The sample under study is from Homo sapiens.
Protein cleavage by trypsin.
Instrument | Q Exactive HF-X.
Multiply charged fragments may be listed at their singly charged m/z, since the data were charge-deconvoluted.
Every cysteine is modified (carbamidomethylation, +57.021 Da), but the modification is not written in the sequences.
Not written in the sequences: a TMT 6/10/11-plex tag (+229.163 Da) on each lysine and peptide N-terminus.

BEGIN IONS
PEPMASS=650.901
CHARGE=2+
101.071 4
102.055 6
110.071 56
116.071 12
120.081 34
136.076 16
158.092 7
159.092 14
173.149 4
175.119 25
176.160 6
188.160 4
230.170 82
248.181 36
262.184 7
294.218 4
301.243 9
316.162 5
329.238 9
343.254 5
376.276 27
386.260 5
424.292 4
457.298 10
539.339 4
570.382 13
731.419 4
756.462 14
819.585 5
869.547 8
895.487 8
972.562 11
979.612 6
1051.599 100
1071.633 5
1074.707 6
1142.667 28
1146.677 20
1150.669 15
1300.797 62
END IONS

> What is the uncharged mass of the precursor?
1299.787 Da, the result of (m/z minus 1.00728) times 2.

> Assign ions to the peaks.
175.119 y_1, 731.419 y_6, 972.562 y_8, 329.238 b_1, 457.298 b_2, 570.382 b_3, 756.462 b_4, 869.547 b_5, 158.092 y_1-NH3, 316.162 y_3-NH3, 301.243 a_1, 1300.797 prec, 101.071 imm Q, 159.092 imm W, 230.170 tag ion

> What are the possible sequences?
VQLWLVGTR
Probability: 99%

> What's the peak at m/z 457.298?
m/z: 457.298 | Ion: b_2 | Description: the first 2 residues (VQ), charge 1+

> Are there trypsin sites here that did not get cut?
No.

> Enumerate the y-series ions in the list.
y1, y6 and y8.